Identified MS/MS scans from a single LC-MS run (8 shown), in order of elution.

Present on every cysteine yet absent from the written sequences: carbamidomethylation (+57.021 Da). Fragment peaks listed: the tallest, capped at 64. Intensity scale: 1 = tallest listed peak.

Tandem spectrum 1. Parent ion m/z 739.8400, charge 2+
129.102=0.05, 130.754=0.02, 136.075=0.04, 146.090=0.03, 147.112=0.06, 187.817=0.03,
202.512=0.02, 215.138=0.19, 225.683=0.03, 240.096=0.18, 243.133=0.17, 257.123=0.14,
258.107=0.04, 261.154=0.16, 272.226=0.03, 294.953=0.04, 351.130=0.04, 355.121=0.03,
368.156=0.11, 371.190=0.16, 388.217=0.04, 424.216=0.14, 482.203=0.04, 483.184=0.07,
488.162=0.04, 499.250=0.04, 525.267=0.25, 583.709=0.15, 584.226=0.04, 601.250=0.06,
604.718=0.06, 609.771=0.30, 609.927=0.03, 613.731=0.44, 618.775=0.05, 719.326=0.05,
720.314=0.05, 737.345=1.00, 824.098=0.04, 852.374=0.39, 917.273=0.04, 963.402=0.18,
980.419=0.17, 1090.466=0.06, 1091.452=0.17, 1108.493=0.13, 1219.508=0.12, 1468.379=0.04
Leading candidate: LEQQQDPDTYNK
Confidence: 99%
Chemical formula: C62H95N17O25
Mass error: -2.1 ppm
Protein: Transcriptional enhancer factor TEF-3 (TEAD4, Q15561)
Taxon: Homo sapiens
Interpreted peaks: 737.345 y6, 852.374 y7, 609.771 y10-H2O++, 525.267 y4, 215.138 a2, 240.096 int. EQ-H2O, 963.402 y8-NH3, 243.133 b2, 980.419 y8, 1091.452 y9-NH3, 371.190 b3, 261.154 y2, 424.216 y3, 257.123 int. QQ, 1108.493 y9, 1219.508 y10-NH3, 1090.466 y9-H2O, 147.112 y1, 129.102 y1-H2O, 720.314 y6-NH3, 618.775 y10++, 719.326 y6-H2O, 482.203 y8-NH3++, 499.250 b4, 136.075 immonium Y, 258.107 int. EQ

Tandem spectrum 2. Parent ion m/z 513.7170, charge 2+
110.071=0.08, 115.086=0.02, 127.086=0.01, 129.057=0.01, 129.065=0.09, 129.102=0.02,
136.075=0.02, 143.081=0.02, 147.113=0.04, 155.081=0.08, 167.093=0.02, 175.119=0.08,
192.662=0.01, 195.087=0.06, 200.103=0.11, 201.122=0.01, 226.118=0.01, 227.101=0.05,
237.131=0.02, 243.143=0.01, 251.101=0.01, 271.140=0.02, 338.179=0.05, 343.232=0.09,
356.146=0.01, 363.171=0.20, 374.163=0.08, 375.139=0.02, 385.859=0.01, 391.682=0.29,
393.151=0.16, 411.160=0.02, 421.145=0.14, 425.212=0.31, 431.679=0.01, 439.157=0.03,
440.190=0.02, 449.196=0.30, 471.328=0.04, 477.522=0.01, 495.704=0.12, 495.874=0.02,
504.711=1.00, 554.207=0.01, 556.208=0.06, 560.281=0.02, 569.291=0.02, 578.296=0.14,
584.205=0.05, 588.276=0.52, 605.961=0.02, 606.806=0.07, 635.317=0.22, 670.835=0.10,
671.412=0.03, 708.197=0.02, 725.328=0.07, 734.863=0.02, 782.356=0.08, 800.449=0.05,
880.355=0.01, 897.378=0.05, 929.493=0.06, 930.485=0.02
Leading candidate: EN[+0.9840]GHYSYR
Confidence: 99%
Chemical formula: C44H59N13O16
Mass error: -0.8 ppm
Protein: Transcriptional enhancer factor TEF-3 (TEAD4, Q15561)
Taxon: Homo sapiens
Interpreted peaks: 504.711 parent-H2O++, 588.276 y4, 425.212 y3, 449.196 y7++, 391.682 y6++, 363.171 y5++, 421.145 b4-H2O, 175.119 y1, 782.356 y6, 110.071 immonium H, 725.328 y5, 195.087 int. GH, 584.205 b5-H2O, 897.378 y7, 338.179 y2, 439.157 b4, 440.190 y7-H2O++, 136.075 immonium Y, 411.160 a4, 167.093 int. GH-CO, 880.355 y7-NH3, 251.101 int. YS

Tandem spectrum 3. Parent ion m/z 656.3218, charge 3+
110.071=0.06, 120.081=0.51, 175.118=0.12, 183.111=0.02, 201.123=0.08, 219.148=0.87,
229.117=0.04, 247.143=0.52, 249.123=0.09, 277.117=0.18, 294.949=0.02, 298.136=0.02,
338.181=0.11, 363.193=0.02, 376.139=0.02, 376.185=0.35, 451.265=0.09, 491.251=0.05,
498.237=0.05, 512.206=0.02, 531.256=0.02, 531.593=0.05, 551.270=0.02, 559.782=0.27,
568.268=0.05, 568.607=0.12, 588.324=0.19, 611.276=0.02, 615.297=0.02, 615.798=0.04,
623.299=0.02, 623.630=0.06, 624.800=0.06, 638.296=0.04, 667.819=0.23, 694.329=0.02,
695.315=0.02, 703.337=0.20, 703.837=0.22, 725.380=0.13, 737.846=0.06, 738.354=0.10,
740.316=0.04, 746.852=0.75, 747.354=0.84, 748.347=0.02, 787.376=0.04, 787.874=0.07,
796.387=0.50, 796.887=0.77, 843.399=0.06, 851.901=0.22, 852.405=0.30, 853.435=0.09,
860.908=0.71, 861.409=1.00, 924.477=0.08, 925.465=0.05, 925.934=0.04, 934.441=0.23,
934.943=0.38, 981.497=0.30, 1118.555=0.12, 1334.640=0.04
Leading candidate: VFEVSASEHGAQHHIYR
Confidence: 99%
Chemical formula: C87H127N27O26
Mass error: -0.5 ppm
Protein: Transcriptional enhancer factor TEF-3 (TEAD4, Q15561)
Taxon: Homo sapiens
Interpreted peaks: 861.409 y15++ isotope, 219.148 a2, 747.354 y13++ isotope, 796.887 y14++ isotope, 746.852 y13++, 860.908 y15++, 247.143 b2, 120.081 immonium F, 796.387 y14++, 934.943 y16++ isotope, 376.185 b3, 852.405 y15-H2O++ isotope, 981.497 y8, 559.782 y9++, 934.441 y16++, 667.819 y11++, 703.837 y12++ isotope, 851.901 y15-H2O++, 703.337 y12++, 588.324 y4, 277.117 int. FE, 725.380 y5, 1118.555 y9, 175.118 y1, 338.181 y2, 738.354 y13-H2O++ isotope, 249.123 int. FE-CO, 451.265 y3, 853.435 y6, 201.123 int. EV-CO, 924.477 y7, 787.874 y14-NH3++, 737.846 y13-H2O++, 110.071 immonium H, 491.251 y8++, 1334.640 y11, 229.117 int. EV, 925.934 y16-NH3++, 787.376 y14-H2O++, 615.297 y10-H2O++, 363.193 y5++, 623.299 y16+++, 694.329 y12-H2O++, 531.256 y14+++, 551.270 y9-NH3++

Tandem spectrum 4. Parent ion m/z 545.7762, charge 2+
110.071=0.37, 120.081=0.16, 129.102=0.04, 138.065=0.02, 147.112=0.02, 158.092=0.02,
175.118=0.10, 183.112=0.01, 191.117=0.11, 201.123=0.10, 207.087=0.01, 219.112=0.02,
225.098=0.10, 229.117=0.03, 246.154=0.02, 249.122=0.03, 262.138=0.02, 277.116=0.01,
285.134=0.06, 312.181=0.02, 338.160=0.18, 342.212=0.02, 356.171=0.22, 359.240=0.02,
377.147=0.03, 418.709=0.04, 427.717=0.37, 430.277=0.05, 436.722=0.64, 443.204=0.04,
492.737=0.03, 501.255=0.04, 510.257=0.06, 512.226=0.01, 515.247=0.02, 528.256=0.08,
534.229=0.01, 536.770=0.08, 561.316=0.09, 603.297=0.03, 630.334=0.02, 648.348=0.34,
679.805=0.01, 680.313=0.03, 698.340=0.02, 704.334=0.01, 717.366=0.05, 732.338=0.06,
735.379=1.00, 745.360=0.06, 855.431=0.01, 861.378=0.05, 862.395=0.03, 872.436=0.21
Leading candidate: AFHSSMALAR
Confidence: 99%
Chemical formula: C47H75N15O13S
Mass error: -1.0 ppm
Protein: Transcriptional enhancer factor TEF-3 (TEAD4, Q15561)
Taxon: Homo sapiens
Interpreted peaks: 735.379 y7, 436.722 y8++, 110.071 immonium H, 427.717 y8-H2O++, 648.348 y6, 356.171 b3, 872.436 y8, 338.160 b3-H2O, 120.081 immonium F, 191.117 a2, 175.118 y1, 225.098 int. HS, 561.316 y5, 536.770 parent-H2O++, 510.257 y9++, 285.134 int. FH, 717.366 y7-H2O, 430.277 y4, 501.255 y9-H2O++, 443.204 b4, 377.147 int. SSMA, 359.240 y3, 158.092 y1-NH3, 246.154 y2, 219.112 b2, 342.212 y3-NH3, 630.334 y6-H2O, 512.226 b5-H2O, 207.087 int. HS-H2O

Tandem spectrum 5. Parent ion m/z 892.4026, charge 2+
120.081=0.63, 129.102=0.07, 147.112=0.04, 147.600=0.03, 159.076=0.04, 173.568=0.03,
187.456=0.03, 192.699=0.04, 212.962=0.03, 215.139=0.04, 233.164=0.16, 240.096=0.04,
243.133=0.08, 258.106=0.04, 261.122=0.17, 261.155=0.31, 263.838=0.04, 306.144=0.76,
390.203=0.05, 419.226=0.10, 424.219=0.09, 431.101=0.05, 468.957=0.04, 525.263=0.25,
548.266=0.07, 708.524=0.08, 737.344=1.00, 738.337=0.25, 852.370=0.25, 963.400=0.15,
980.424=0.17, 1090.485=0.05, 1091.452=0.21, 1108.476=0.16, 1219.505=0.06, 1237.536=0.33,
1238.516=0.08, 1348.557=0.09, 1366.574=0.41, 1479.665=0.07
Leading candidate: SAFLEQQQDPDTYNK
Confidence: 90%
Chemical formula: C77H114N20O29
Mass error: -8.6 ppm
Protein: Transcriptional enhancer factor TEF-3 (TEAD4, Q15561)
Taxon: Homo sapiens
Interpreted peaks: 737.344 y6, 306.144 b3, 120.081 immonium F, 261.155 y2, 852.370 y7, 525.263 y4, 1091.452 y9-NH3, 980.424 y8, 1108.476 y9, 963.400 y8-NH3, 419.226 b4, 424.219 y3, 1348.557 y11-NH3, 243.133 int. LE, 129.102 y1-H2O, 548.266 b5, 1219.505 y10-NH3, 1090.485 y9-H2O, 390.203 int. FLE, 215.139 int. LE-CO, 159.076 b2, 147.112 y1, 240.096 int. EQ-H2O, 258.106 int. EQ

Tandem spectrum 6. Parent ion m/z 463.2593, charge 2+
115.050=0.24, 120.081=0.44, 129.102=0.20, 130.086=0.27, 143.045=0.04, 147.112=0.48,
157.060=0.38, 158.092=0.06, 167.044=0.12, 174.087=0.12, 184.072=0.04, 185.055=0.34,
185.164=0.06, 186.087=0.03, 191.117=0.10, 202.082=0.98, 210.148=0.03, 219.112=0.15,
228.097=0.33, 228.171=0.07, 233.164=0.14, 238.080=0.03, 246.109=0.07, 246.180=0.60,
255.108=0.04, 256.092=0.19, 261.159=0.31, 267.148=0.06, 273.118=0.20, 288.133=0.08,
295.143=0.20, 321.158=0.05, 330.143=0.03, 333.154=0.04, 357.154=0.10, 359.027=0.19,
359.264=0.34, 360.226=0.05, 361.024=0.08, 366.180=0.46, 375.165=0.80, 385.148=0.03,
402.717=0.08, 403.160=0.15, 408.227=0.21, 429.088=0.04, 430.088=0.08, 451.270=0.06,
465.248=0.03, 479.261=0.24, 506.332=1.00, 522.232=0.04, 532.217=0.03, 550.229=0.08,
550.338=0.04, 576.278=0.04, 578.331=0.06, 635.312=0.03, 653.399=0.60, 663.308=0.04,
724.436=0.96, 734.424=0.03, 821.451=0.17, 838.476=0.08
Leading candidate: SNAFFLVK
Confidence: 99%
Chemical formula: C45H68N10O11
Mass error: -3.1 ppm
Protein: Transcriptional enhancer factor TEF-3 (TEAD4, Q15561)
Taxon: Homo sapiens
Interpreted peaks: 506.332 y4, 202.082 b2, 724.436 y6, 246.180 y2, 653.399 y5, 147.112 y1, 366.180 int. AFF, 120.081 immonium F, 359.264 y3, 185.055 b2-NH3, 261.159 int. FL, 130.086 y1-NH3, 479.261 int. AFFL, 408.227 int. FFL, 295.143 int. FF, 273.118 b3, 129.102 y1-H2O, 256.092 b3-NH3, 821.451 y7-NH3, 219.112 int. AF, 403.160 b4-NH3, 233.164 int. FL-CO, 174.087 a2, 191.117 int. AF-CO, 838.476 y7, 550.229 b5-NH3, 228.171 y2-H2O, 267.148 int. FF-CO, 158.092 int. NA-CO, 360.226 int. FLV, 255.108 b3-H2O, 184.072 b2-H2O, 333.154 int. NAF, 663.308 b6-NH3, 186.087 int. NA

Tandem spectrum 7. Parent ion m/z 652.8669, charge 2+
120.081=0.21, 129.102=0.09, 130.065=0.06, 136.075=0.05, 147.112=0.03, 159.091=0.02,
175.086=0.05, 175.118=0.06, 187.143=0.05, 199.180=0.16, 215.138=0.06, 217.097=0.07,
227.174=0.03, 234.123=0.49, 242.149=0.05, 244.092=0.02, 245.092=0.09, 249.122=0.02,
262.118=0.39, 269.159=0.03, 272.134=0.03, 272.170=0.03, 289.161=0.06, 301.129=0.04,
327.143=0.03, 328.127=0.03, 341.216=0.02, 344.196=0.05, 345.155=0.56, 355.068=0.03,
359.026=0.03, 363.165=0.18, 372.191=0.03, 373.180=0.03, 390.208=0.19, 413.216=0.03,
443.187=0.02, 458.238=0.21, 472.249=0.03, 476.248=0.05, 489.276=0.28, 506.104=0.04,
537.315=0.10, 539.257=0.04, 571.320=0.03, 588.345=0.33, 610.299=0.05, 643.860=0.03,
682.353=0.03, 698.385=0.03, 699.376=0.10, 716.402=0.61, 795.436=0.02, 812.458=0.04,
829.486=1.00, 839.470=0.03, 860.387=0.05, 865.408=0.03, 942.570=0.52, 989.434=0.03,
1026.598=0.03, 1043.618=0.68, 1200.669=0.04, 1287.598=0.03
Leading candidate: NFTILQVVTNR
Confidence: 99%
Chemical formula: C58H97N17O17
Mass error: -4.3 ppm
Interpreted peaks: 829.486 y7, 1043.618 y9, 716.402 y6, 345.155 b3-H2O, 942.570 y8, 234.123 a2, 262.118 b2, 588.345 y5, 489.276 y4, 458.238 b4-H2O, 120.081 immonium F, 390.208 y3, 363.165 b3, 199.180 int. IL-CO, 699.376 b6-H2O, 245.092 b2-NH3, 215.138 int. TI, 289.161 y2, 175.118 y1, 242.149 int. LQ, 187.143 int. TI-CO, 476.248 b4, 812.458 y7-NH3, 272.134 y2-NH3, 643.860 parent-H2O++, 571.320 b5-H2O, 1026.598 y9-NH3, 373.180 y3-NH3, 227.174 int. IL, 472.249 y4-NH3, 341.216 int. LQV, 249.122 int. FT

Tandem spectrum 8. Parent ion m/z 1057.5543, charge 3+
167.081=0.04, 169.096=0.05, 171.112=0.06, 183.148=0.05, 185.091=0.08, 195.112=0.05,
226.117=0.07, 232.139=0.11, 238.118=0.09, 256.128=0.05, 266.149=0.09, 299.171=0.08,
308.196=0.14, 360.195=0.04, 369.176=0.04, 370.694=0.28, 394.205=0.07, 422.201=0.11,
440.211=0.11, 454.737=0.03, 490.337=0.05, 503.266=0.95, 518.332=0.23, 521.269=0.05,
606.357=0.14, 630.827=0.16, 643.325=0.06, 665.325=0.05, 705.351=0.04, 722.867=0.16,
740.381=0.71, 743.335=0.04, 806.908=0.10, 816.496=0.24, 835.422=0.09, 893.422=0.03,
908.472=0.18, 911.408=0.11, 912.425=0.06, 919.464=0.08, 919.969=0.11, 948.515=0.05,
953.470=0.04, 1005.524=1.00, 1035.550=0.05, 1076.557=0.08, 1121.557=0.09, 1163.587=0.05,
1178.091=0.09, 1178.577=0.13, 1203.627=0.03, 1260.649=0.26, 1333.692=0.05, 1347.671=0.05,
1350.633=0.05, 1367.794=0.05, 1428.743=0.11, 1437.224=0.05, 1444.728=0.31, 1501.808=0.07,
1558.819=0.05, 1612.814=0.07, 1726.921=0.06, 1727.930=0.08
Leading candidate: AVQPPLPLPGFESPAGPAPSPSAPPAPPWQGR
Confidence: 99%
Chemical formula: C148H220N38O40
Mass error: +1.9 ppm
Protein: Transcriptional enhancer factor TEF-3 (TEAD4, Q15561)
Taxon: Homo sapiens
Interpreted peaks: 1005.524 y9, 503.266 y9++, 740.381 y6, 1444.728 y14, 370.694 y6++, 1260.649 y12, 816.496 b8, 518.332 int. PPLPL, 908.472 y8, 722.867 y14++, 630.827 y12++, 308.196 int. PPL, 606.357 b6, 440.211 int. PSPSA, 919.969 y19++ isotope, 232.139 y2, 806.908 y16++, 266.149 int. PAP, 238.118 int. SPA-H2O, 1178.091 y24++, 835.422 y17++, 299.171 b3, 1727.930 b18 isotope, 919.464 y19++, 1076.557 y10, 185.091 int. SP, 394.205 int. PAGPA, 1501.808 b15, 1612.814 y16, 226.117 int. QP, 643.325 y5, 1726.921 b18, 171.112 b2, 169.096 int. PA, 1163.587 y11, 1333.692 b13, 1558.819 b16, 1347.671 y13, 195.112 int. PP, 256.128 int. SPA, 521.269 int. PSAPPA, 360.195 y3, 167.081 int. SP-H2O, 369.176 int. PSPS, 454.737 y8++

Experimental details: The origin of the sample is Homo sapiens. The peptide ions were fragmented by HCD.